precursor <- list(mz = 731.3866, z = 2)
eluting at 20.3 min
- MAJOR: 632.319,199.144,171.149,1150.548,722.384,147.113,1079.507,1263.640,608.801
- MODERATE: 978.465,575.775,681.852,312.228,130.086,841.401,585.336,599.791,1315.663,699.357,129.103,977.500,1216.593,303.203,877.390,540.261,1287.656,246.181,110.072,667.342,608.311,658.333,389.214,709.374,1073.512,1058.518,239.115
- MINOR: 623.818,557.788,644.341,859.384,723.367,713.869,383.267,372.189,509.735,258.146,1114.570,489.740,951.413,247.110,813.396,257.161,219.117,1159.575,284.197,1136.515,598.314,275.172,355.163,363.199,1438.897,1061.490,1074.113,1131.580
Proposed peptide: VVLATHNETATGVK plus a sodium ion in place of a proton (+21.982 Da), site not determined
Est. probability: 0.90
Source protein: L-aspartate--glyoxylate aminotransferase (bhcA, A1B8Z3) | Position in protein: 135-148 | Neutral mass: 1460.759 Da
Interpreted peaks: 632.319 is y12^2+, 199.144 is b2, 171.149 is a2, 1150.548 is y11, 722.384 is p-H2O^2+, 147.113 is y1, 1079.507 is y10, 1263.640 is y12, 608.801 is b12^2+, 978.465 is y9, 575.775 is y11^2+, 681.852 is y13^2+, 312.228 is b3, 130.086 is y1-NH3, 841.401 is y8, 599.791 is b12-H2O^2+, 1315.663 is b13, 129.103 is y1-H2O, 1216.593 is b12, 303.203 is y3, 540.261 is y10^2+, 246.181 is y2, 110.072 is immonium H, 658.333 is b13^2+, 1058.518 is b10, 239.115 is int. TH, 383.267 is b4, 258.146 is int. TGV, 489.740 is y9^2+, 1159.575 is b11, 284.197 is int. VLA, 1061.490 is y10-H2O, 1131.580 is a11

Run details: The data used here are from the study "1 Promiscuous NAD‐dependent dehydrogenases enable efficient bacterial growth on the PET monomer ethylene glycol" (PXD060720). Sample organism: Paracoccus denitrificans SD1. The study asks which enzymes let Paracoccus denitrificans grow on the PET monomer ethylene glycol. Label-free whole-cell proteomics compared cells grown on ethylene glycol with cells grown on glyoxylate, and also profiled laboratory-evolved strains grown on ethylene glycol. Sample conditions: material: cells. The proteins underwent trypsin digestion. MS2 spectra: HCD, acquired on Orbitrap Exploris 480.